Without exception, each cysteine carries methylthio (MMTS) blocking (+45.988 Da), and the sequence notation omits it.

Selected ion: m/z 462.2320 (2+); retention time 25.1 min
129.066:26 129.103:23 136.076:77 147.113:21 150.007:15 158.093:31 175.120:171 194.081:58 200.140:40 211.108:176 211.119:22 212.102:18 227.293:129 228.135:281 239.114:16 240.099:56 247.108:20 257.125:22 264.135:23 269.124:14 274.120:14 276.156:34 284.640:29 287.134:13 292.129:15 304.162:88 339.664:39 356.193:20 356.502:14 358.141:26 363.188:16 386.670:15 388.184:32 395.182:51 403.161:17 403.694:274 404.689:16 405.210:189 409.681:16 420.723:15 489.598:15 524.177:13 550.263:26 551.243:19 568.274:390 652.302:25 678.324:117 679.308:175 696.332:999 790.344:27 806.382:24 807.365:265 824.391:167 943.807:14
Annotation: 175.12 is y1, 304.16 is y2, 405.21 is y3, 568.27 is y4, 284.64 is y4++, 696.33 is y5, 824.39 is y6, 228.14 is b2, 356.19 is b3, 158.09 is y1-NH3, 287.13 is y2-NH3, 388.18 is y3-NH3, 550.26 is y4-H2O, 551.24 is y4-NH3, 678.32 is y5-H2O, 679.31 is y5-NH3, 339.66 is y5-H2O++, 806.38 is y6-H2O, 807.37 is y6-NH3, 403.69 is y6-H2O++, 211.11 is b2-NH3, 200.14 is a2, 257.13 is QQ internal, 264.14 is QY-CO internal, 292.13 is QY internal, 136.08 is Imm-Y
Call: VQQYTER (0.99)
Formula: C39H62N12O14
Mass error: -1.5 ppm
Explained intensity: 83%
Bond coverage: 6 of 6
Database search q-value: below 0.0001
Precursor neutral mass: 922.449 Da
Stretches of unproven order: none

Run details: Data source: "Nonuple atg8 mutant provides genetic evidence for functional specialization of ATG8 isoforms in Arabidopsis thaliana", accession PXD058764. The material is from Arabidopsis thaliana. The study tests whether the nine ATG8 isoforms of Arabidopsis thaliana have specialised functions, using a nonuple atg8 mutant complemented with single isoforms. Proximity labelling proteomics (TurboID fused to ATG8A or ATG8H, with TurboID alone as control) in seedlings under nitrogen starvation or control medium identifies isoform-specific interactors. Sample details: strain: Col-0; material: seedlings, 7-day-old; extract: streptavidin pull-down of biotinylated proteins, on-bead trypsin digest. The sample was digested using trypsin. The measurements used Orbitrap Exploris 480 as the mass spectrometer and HCD for fragmentation.